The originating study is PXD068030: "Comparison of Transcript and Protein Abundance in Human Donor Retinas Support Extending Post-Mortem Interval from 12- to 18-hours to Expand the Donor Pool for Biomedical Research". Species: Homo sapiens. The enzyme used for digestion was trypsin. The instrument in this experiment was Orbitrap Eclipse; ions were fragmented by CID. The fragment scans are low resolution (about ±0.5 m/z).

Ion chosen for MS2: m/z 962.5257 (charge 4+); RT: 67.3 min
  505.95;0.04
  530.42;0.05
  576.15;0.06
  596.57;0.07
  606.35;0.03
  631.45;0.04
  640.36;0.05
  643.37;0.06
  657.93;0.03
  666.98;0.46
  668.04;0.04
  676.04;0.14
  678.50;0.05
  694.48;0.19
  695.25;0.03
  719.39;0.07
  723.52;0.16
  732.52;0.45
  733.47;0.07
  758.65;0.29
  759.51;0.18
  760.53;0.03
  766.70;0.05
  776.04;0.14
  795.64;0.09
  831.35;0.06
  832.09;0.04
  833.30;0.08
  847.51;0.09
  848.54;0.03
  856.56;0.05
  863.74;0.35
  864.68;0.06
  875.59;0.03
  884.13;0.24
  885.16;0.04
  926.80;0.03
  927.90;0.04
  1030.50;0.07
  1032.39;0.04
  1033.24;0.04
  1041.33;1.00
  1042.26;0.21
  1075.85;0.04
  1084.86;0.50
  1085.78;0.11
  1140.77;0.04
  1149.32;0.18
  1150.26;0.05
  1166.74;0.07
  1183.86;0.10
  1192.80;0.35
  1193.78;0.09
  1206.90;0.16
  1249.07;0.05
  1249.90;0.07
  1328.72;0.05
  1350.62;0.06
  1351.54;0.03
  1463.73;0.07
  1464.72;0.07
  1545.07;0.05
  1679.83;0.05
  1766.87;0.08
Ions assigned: 759.51 -> y4; 596.57 -> y5++ +K[TMTpro]; 758.65 -> y8++ +PNL; 863.74 -> y10++ +PL; 1041.33 -> y13++ +PEE; 694.48 -> y13+++; 1084.86 -> y14++ +S; 1149.32 -> y15++ +E; 1192.80 -> y16++ +S; 795.64 -> y16+++; 833.30 -> y17+++ +I; 606.35 -> b3 +[TMTpro]-ETA; 719.39 -> b4 +I; 847.51 -> b5 +Q; 1350.62 -> b10; 676.04 -> b10++; 1463.73 -> b11 +I; 732.52 -> b11++; 776.04 -> b12++ +S; 1679.83 -> b13 +E; 1766.87 -> b14 +S; 884.13 -> b14++; 1166.74 -> b19++; 1545.07 -> b23++; 1183.86 -> y16-H2O++; 723.52 -> y14+++ or b11-H2O++; 760.53 -> y4 13C; 848.54 -> b5 13C; 1351.54 -> b10 13C; 1464.72 -> b11 13C
Peptide call: [TMTpro]-ETAIQTEDSAISESPEEPLPNLK[TMTpro]PK[TMTpro]PN
Conf.: firm, 99%
Mass error: +0.4 ppm; Explained intensity: 68%; Cleavages seen: 12 of 26; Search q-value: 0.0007; Taxon: Homo sapiens; Measured neutral mass: 3846.074 Da